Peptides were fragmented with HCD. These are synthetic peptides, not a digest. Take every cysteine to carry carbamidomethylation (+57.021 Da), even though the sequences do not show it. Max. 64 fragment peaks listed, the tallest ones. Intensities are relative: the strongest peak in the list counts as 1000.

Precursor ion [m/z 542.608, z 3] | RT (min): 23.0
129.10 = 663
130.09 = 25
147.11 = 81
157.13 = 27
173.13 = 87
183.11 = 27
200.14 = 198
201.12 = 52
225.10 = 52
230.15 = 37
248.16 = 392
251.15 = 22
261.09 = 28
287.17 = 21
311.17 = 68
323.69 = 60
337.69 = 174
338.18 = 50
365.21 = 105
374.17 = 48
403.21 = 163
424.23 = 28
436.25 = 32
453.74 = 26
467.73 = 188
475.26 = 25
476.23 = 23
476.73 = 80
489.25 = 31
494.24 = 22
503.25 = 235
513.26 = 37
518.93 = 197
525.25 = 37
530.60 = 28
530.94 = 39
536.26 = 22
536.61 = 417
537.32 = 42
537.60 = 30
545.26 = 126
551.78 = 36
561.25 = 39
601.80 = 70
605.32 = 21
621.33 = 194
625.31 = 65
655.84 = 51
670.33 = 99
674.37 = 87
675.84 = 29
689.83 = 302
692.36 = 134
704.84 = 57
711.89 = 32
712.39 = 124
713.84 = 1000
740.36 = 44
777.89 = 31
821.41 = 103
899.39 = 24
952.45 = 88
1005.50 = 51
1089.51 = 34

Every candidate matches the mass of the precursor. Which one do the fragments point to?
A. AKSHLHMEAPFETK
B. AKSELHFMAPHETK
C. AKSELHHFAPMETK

A
b and y ions that find a matching peak: 28 for A, 10 for B and 10 for C.

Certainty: 99%
Assignments: y1-H2O = 129.10, y1-NH3 = 130.09, y1 = 147.11, b2-NH3 = 183.11, b2 = 200.14, internal SH = 225.10, y2-H2O = 230.15, y2 = 248.16, internal HL = 251.15, internal ME = 261.09, b3 = 287.17, y5++ = 311.17, b6++ = 337.69, internal SHL = 338.18, internal PFE = 374.17, b7++ = 403.21, b4 = 424.23, b8++ = 467.73, y12+++ = 476.23, y8++ = 476.73, b9-H2O++ = 494.24, b9++ = 503.25, y13+++ = 518.93, precursor-H2O+++ = 536.61, b5 = 537.32, y9++ = 545.26, b10++ = 551.78, y10++ = 601.80, y5 = 621.33, b11++ = 625.31, y11++ = 670.33, b6 = 674.37, b12++ = 689.83, y6 = 692.36, y12-H2O++ = 704.84, y12++ = 713.84, b13++ = 740.36, y13++ = 777.89, y7 = 821.41, y8 = 952.45, b9 = 1005.50, y9 = 1089.51